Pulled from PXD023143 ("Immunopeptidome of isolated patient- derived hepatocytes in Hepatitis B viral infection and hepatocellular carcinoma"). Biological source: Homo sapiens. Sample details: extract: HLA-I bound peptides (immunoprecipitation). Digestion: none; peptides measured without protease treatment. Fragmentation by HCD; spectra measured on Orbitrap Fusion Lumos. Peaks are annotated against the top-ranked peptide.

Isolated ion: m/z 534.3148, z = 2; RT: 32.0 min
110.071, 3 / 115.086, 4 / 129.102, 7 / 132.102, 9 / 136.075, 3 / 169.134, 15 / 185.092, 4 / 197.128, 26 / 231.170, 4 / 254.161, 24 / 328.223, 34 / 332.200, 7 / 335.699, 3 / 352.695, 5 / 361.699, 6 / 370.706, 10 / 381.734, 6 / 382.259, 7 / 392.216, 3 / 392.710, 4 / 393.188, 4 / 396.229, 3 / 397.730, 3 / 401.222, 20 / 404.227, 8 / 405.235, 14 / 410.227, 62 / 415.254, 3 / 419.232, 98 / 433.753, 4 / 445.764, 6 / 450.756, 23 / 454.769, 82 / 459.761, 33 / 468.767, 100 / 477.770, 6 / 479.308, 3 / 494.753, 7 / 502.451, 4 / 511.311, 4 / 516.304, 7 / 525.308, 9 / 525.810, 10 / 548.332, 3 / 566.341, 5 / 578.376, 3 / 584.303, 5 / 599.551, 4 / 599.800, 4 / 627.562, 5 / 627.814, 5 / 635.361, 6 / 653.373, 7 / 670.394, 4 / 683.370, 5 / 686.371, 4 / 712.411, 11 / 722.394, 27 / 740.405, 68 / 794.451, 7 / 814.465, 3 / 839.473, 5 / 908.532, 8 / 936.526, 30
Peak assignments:
| m/z | ion |
|---|---|
| 468.77 | b9^2 |
| 419.23 | b8^2 |
| 740.41 | b7 |
| 410.23 | b8-H2O^2 |
| 328.22 | y3 |
| 459.76 | b9-H2O^2 |
| 936.53 | b9 |
| 722.39 | b7-H2O |
| 197.13 | int PV |
| 254.16 | b2 |
| 169.13 | int PV-CO |
| 712.41 | a7 |
| 525.81 | parent-H2O^2 M+1 |
| 370.71 | b7^2 |
| 525.31 | parent-H2O^2 |
| 132.10 | y1 |
| 908.53 | a9 |
| 653.37 | b6 |
| 382.26 | b3 |
| 361.70 | b7-H2O^2 |
| 635.36 | b6-H2O |
| 566.34 | b5 |
| 584.30 | int PKPSSS |
| 231.17 | y2 |
| 185.09 | int PS |
| 686.37 | y7 |
| 814.47 | y8 |
| 415.25 | y4 |
| 479.31 | b4 |
| 548.33 | b5-H2O |
Best hit: RPKPSSSPVI, 99%
PTMs: none | Formula: C47H82N14O14 | Calculated mass: 1066.6135 Da | Mass error: +1.5 ppm | Share of listed intensity explained: 69% | Species: Homo sapiens | Precursor neutral mass: 1066.615 Da | Order taken from the database: R1-P2